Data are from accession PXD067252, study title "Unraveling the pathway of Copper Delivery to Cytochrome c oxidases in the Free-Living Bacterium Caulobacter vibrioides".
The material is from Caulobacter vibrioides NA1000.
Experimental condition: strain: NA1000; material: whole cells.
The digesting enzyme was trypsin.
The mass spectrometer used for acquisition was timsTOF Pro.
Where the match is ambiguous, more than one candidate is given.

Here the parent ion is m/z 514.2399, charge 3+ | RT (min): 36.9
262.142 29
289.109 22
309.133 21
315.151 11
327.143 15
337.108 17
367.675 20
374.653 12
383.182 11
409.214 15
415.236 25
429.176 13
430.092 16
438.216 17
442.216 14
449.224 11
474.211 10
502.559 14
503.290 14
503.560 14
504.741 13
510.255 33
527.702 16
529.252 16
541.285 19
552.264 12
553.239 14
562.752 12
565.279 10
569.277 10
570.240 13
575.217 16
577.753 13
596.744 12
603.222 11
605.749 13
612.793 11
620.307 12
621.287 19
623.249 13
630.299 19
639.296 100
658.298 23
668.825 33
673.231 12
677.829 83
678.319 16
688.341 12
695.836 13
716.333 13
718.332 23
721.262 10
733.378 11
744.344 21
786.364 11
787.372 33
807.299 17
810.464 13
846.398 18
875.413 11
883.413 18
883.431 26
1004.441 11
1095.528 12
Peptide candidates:
* DAWREPFETFDK, almost certain, 99%
Formula: C71H97N17O22
Monoisotopic mass: 1539.6994 Da
Error: -1.0 ppm
Intensity explained: 35%
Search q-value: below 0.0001
From protein: NagC-family transcriptional regulator (CCNA_01870, A0A0H3C8D7)
Position in protein: 117-128
Taxon: Caulobacter vibrioides
Observed mass: 1539.698 Da
Stretches of unproven order: D1-A2, W3-R4, D11-K12
What each peak is: y2 at 262.142; y3 at 409.214; y7^2+ at 442.216; y4 at 510.255; b4 at 529.252; y5-H2O at 621.287; a5 at 630.299; y5 at 639.296; b5 at 658.298; y10-H2O^2+ at 668.825; y10^2+ at 677.829; y6 at 786.364; y7 at 883.413